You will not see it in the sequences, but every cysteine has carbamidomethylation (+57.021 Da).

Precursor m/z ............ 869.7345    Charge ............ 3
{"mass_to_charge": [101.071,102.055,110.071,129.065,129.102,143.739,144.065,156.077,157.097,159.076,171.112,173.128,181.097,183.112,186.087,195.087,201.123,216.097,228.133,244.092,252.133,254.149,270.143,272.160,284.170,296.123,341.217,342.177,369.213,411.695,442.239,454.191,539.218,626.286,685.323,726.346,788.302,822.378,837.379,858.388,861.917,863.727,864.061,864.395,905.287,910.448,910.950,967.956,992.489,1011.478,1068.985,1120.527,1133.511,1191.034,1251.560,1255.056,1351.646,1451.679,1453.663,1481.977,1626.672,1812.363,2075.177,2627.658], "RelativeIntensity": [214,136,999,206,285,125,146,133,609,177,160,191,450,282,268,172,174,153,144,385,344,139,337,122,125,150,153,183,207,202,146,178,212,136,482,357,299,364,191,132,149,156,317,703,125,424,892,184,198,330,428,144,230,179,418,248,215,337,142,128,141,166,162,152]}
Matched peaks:
110.071  H immonium
910.950  y(19)²⁺+i
864.395  precursor-NH3³⁺+i
157.097  b(2)
685.323  y(7)
1068.985  y(22)²⁺
910.448  y(19)²⁺
1251.560  y(13)
244.092  int. NE
822.378  y(8)
726.346  y(15)²⁺
252.133  int. PTA-H2O
270.143  int. PTA
1451.679  y(15)
1011.478  y(21)²⁺
864.061  precursor-NH3³⁺
788.302  b(8)
129.102  a(2)
183.112  int. VT-H2O
186.087  int. AN
1133.511  y(23)²⁺
101.071  int. GA-CO
369.213  int. PTAV
129.065  int. GA
411.695  y(8)²⁺
992.489  y(10)
173.128  int. VT-CO
967.956  y(20)²⁺
342.177  b(4)
454.191  b(5)-NH3
159.076  int. TG
201.123  int. VT
195.087  int. HG
171.112  int. AV
863.727  precursor-H2O³⁺
216.097  int. NE-CO
861.917  y(18)²⁺
442.239  y(4)
228.133  b(3)
254.149  int. TAV-H2O
626.286  y(13)²⁺
102.055  E immonium
284.170  y(2)
272.160  int. TAV
Assignment: VGANEDSDPTAVTVSGDGIHGGETGHK
ID confidence: confident, 99%
Formula: C106H167N33O44 | Precursor mass error: -1.1 ppm | Bonds covered: 15 of 26 | Precursor neutral mass: 2606.182 Da

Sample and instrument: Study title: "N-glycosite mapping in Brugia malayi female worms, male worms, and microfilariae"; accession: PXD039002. Organism: Brugia malayi. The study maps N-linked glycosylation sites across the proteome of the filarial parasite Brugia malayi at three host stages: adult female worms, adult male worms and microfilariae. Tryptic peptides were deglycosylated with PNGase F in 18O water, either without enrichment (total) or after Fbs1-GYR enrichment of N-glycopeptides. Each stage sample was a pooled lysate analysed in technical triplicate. Sample conditions: material: whole worms; time: adult male; treatment: PNGase F deglycosylation in 18O water; extract: total tryptic peptides (no enrichment). The peptides come from proteins digested with trypsin. Acquisition was done on Q Exactive.